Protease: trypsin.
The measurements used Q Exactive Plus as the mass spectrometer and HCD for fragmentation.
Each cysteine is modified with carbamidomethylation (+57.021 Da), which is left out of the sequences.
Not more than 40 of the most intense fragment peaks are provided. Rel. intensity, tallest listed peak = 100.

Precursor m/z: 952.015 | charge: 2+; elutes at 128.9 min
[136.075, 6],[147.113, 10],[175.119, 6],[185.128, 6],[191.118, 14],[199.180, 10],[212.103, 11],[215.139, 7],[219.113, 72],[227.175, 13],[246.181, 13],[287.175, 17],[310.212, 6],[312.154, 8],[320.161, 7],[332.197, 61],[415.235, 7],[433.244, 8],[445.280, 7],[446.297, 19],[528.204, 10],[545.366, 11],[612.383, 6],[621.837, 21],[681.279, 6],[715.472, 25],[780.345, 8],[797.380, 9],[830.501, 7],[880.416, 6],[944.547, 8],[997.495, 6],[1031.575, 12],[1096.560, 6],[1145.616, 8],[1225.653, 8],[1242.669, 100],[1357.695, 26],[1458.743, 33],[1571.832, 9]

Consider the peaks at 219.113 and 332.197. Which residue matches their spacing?
Subtraction gives 113.084, which matches the residue mass of leucine or isoleucine (L/I) (113.084).

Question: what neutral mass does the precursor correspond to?
1902.015 Da, where the mass equals 2 times (m/z − 1.00728).

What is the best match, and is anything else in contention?
1) FAILTDPNSNDGLVTVVK [99%]

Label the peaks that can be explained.
y1 147.113, int. AI 185.128, a2 191.118, int. IL-28 199.180, int. PN 212.103, int. LT 215.139, b2 219.113, int. IL 227.175, y2 246.181, b3 332.197, b4 445.280, y4 446.297, int. PNSND 528.204, y5 545.366, y12^2+ 621.837, y7 715.472, y8 830.501, y9 944.547, y10 1031.575, y11 1145.616, y12-17 1225.653, y12 1242.669, y13 1357.695, y14 1458.743, y15 1571.832

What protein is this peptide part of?
Cadherin-2 (Cdh2, P15116), residues 431 to 448.

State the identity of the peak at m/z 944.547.
Peak m/z 944.547 -> y9: the last 9 residues (NDGLVTVVK), charge 1+.